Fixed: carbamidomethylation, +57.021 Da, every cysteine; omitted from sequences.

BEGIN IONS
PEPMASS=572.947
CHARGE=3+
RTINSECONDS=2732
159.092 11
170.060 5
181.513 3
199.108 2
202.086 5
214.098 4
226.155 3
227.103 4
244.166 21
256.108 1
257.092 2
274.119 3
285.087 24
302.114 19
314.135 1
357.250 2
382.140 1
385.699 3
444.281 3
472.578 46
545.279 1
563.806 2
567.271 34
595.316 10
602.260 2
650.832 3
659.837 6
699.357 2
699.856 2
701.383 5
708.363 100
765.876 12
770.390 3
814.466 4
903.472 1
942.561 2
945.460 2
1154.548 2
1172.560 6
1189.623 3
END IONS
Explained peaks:
244.166: y2 +PK
357.250: y3 +L
444.281: y4 +S
701.383: y6 +QE
814.466: y7 +L
942.561: y8 +K
1189.623: y10 +SC
595.316: y10^2
659.837: y11^2 +E
708.363: y12^2 +P
472.578: y12^3
765.876: y13^2 +D
302.114: b2 +WD
226.155: y2-H2O
650.832: y11-H2O^2
699.357: y12-H2O^2
699.856: y12-NH3^2
274.119: a2
567.271: prec-NH3^3
199.108: int. PE-CO
227.103: int. PE
314.135: int. PES
602.260: int. PESCK
159.092: imm. W
Leading candidate: WDPESCKLQESLPK
Reliability: confident
Other possibilities: none
PTMs: only the fixed ones | Theoretical neutral mass: 1715.8189 Da | Explained intensity: 82% | Bonds covered: 10 of 13 | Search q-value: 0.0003 | Measured neutral mass: 1715.819 Da | Stretches of unproven order: S5-C6, Q9-E10, P13-K14

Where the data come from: This one is from Chlamydomonas reinhardtii. Conditions of this sample: strain: CC-4422 (dhc1b-3, mt+); genotype: dhc1b-3 temperature-sensitive dynein-2 heavy chain mutant; material: cilia; treatment: 34 °C for 10 hours, in situ DSSO cross-linking; medium: Tris-acetate-phosphate (TAP); extract: DSSO cross-linked peptides, size exclusion chromatography fraction; fraction: SEC B12. Digestion was done with trypsin. Recorded on Orbitrap Eclipse.